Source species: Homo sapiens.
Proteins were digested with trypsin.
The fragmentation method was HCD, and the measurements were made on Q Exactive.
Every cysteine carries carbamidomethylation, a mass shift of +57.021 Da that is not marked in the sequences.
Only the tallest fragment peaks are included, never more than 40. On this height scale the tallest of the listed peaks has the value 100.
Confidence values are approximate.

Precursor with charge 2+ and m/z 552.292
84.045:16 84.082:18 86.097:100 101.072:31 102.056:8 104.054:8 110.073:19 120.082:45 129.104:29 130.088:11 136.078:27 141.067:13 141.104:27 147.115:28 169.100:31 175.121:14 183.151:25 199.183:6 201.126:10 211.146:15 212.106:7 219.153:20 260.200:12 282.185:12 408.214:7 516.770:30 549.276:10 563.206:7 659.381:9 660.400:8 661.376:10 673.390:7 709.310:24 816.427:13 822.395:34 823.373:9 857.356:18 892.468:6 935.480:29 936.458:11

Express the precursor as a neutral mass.
1102.569 Da, obtained as 2 × (m/z − 1.00728).

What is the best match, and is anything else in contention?
APLICCEIK
Posterior probability: 99%

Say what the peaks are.
m/z 84.045: imm. E-H2O
m/z 84.082: imm. K-NH3
m/z 86.097: imm. L/I
m/z 102.056: imm. E
m/z 129.104: y1-H2O
m/z 130.088: y1-NH3
m/z 141.104: a2
m/z 147.115: y1
m/z 169.100: b2
m/z 183.151: internal PL-CO
m/z 211.146: internal PL
m/z 260.200: y2
m/z 282.185: b3
m/z 516.770: y8²⁺
m/z 549.276: y4
m/z 563.206: internal ICCE
m/z 709.310: y5
m/z 822.395: y6
m/z 935.480: y7

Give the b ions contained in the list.
b2 and b3.

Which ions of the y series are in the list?
y1, y2, y4, y5, y6, y7 and y8.